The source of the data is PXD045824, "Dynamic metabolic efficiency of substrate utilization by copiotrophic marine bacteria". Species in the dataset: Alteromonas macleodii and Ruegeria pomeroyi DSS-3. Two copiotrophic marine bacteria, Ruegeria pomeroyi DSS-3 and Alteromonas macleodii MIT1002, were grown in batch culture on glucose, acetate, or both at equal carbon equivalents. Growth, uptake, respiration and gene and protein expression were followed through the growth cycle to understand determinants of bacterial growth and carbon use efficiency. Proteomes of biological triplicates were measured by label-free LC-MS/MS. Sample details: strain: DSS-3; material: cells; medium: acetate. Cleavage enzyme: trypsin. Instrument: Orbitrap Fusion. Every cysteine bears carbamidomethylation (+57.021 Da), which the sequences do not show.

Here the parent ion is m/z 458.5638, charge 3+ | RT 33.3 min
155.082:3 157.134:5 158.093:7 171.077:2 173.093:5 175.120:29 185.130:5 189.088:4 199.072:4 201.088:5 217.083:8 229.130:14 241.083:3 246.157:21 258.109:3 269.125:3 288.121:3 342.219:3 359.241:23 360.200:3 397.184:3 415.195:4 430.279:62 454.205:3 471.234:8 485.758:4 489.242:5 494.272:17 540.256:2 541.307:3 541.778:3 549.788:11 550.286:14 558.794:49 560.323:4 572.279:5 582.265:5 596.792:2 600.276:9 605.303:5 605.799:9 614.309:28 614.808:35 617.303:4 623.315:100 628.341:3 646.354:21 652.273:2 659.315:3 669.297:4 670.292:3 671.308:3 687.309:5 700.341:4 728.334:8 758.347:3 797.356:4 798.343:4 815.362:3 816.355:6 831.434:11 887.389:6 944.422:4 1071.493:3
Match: GAEERGQSEAIAR - firm
Chemical formula: C54H92N20O22
Calculated mass: 1372.6695 Da
Precursor error: +0.0 ppm
Cleavages seen: 11 of 12
Source protein: Acetyl-coenzyme A carboxylase carboxyl transferase subunit alpha (accA, Q5LME7)
Residues: 168-180
Taxon: Ruegeria pomeroyi
Ion assignments: 175.12: y1; 246.16: y2; 359.24: y3; 430.28: y4; 646.35: y6; 831.43: y8; 494.27: y9^2; 558.79: y10^2; 623.32: y11^2; 258.11: b3; 600.28: b6; 728.33: b7; 815.36: b8; 158.09: y1-17; 229.13: y2-17; 342.22: y3-17; 541.31: y5-18; 628.34: y6-18; 485.76: y9-17^2; 549.79: y10-18^2; 614.31: y11-18^2; 614.81: y11-17^2; 582.27: b6-18; 797.36: b8-18; 798.34: b8-17; 572.28: a6; 700.34: a7; 157.13: internal-AI-28; 173.09: internal-AE-28; 185.13: internal-AI; 189.09: internal-SE-28; 199.07: internal-SE-18; 201.09: internal-AE; 217.08: internal-SE; 288.12: internal-SEA; 397.18: internal-EER-18; 415.20: internal-EER; 471.23: internal-ERGQ; 550.29: y10-18^2 iso1